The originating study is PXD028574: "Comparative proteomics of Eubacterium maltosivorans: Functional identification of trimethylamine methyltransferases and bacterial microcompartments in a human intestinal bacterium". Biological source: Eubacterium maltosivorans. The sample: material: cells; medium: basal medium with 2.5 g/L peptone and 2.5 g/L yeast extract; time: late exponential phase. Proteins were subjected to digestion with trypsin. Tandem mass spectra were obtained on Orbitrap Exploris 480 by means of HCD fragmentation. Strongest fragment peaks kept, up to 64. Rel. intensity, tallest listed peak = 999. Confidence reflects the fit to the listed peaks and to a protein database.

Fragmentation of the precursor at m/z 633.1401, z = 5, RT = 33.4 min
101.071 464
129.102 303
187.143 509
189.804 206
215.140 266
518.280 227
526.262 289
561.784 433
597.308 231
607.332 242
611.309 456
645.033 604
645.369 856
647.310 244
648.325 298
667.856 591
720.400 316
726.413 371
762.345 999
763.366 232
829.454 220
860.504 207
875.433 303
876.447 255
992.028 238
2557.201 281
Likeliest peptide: TLNDDKNIHAVLIFKPLPEQLDEEEIK
Estimated confidence: fairly high
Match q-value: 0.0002
Protein match: Bifunctional protein FolD (folD, A0A4P9CB19)
Residues: 84-110
Protein's organism: Eubacterium maltosivorans
Stretches of unproven order: T1-L2, N3-H9, I13-P16, P18-E19, D22-E23, E24-K27
Interpreted peaks:
518.28,y4
762.35,y6 +DE
875.43,y7 +L
215.14,b2 +TL
526.26,b9²⁺
561.78,b10²⁺ +A
611.31,b11²⁺ +V
667.86,b12²⁺ +L
607.33,b16³⁺
645.03,b17³⁺ +L
720.40,b19³⁺ +PE
129.10,y1-H2O
187.14,a2
101.07,Q immonium
645.37,b17³⁺+i